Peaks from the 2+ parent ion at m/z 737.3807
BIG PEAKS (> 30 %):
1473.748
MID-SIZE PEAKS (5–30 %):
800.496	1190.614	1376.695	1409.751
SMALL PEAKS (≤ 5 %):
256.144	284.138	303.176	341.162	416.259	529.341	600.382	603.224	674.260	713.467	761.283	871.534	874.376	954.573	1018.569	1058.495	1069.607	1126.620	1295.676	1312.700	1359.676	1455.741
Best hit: PWGDM(ox)ASLALLQR
Confidence: firm, 99%
Monoisotopic mass: 1472.7446 Da; Mass error: +1.5 ppm; Explained intensity: 88%; Backbone bonds with an ion: 11 of 12; Source protein: Vacuolar protein sorting-associated protein 29 (Vps29, Q9QZ88); Protein's organism: Mus musculus
Peak identities: precursor 1473.748, y12 1376.695, y11 1190.614, y7 800.496, y5 600.382, y11-CH4SO 1126.620, y9 1018.569, y6 713.467, y8 871.534, y12-NH3 1359.676, b2 284.138, y4 529.341, a2 256.144, y3 416.259, b6 674.260, y12-CH4SO 1312.700, y9-CH4SO 954.573, b10 1058.495, y2 303.176, b8 874.376, b7 761.283, b3 341.162, b5 603.224

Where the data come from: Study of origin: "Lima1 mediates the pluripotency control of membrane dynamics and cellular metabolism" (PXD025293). Sampled organism(s): Mus musculus. Enzyme: trypsin. MS used: timsTOF Pro. Fragment m/z values are singly charged equivalents where a charge could be assigned, and as recorded otherwise.